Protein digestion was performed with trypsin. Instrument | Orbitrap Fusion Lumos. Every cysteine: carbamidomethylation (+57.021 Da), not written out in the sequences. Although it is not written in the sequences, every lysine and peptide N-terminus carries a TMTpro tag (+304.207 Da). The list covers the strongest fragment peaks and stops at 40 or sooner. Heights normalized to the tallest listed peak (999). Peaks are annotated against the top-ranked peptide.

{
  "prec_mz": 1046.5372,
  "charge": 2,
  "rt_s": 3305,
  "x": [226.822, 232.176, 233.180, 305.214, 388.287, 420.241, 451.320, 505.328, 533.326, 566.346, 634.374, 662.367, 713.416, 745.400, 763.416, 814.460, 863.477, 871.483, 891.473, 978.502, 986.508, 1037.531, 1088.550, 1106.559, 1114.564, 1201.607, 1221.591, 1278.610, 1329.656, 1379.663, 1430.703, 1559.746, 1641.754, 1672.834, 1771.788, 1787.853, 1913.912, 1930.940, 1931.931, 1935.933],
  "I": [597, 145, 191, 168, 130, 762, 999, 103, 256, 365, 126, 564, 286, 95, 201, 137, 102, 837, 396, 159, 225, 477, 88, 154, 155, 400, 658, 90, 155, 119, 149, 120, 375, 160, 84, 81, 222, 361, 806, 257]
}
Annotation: 451.320 = y1 | 566.346 = y2 | 713.416 = y3 | 814.460 = y4 | 871.483 = y5 | 986.508 = y6 | 1114.564 = y7 | 1201.607 = y8 | 1329.656 = y9 | 1430.703 = y10 | 1559.746 = y11 | 1672.834 = y12 | 420.241 = b1 | 533.326 = b2 | 662.367 = b3 | 763.416 = b4 | 891.473 = b5 | 978.502 = b6 | 1106.559 = b7 | 1221.591 = b8 | 1278.610 = b9 | 1379.663 = b10 | 1641.754 = b12 | 745.400 = b4-18 | 1088.550 = b7-18 | 505.328 = a2 | 634.374 = a3 | 863.477 = a5 | 1037.531 = precursor-18^2 | 305.214 = cleaved tag
Rank 1: DLETQSQDGTFDK, probability 0.99
Calculated monoisotopic mass: 2091.0617 Da
Error: -0.9 ppm
Share of listed intensity explained: 76%
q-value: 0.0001
Precursor neutral mass: 2091.060 Da
Stretches of unproven order: none